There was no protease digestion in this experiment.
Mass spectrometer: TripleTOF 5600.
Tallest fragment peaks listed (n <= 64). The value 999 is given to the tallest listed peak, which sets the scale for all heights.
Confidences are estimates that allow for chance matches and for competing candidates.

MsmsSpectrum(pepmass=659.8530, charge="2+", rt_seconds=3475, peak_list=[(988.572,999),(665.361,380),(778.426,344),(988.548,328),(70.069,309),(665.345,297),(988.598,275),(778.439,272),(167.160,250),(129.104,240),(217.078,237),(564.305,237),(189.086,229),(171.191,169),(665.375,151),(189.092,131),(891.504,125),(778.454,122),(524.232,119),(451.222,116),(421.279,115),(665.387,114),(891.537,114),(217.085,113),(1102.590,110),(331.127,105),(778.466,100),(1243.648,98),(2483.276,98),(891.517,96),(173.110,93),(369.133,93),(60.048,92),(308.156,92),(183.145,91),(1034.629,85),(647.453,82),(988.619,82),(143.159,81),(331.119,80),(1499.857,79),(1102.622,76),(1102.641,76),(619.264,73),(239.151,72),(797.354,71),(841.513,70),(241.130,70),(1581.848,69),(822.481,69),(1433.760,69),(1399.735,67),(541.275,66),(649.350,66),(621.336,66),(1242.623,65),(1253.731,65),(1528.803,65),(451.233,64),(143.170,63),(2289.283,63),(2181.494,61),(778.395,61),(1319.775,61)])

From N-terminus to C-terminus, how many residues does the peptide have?
Peptide length = 11 residues.

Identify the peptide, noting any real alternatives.
SENPLITLREF
Confidence: 99%

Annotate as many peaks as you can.
a2	189.086
b2	217.085
b3	331.127
y3	451.233
b5-NH3	524.232
y4	564.305
y5	665.361
y6	778.439
y7	891.537
y8	988.572
y9	1102.622

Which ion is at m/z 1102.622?
The identity of the m/z 1102.622 peak is y9: the last 9 residues (NPLITLREF), charge 1+.

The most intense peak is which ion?
Peak m/z 988.572 -> y8: the last 8 residues (PLITLREF), charge 1+.

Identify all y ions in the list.
y3, y4, y5, y6, y7, y8 and y9.

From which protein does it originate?
Disintegrin and metalloproteinase domain-containing protein 22 (ADAM22, Q9P0K1), residues 302 to 312.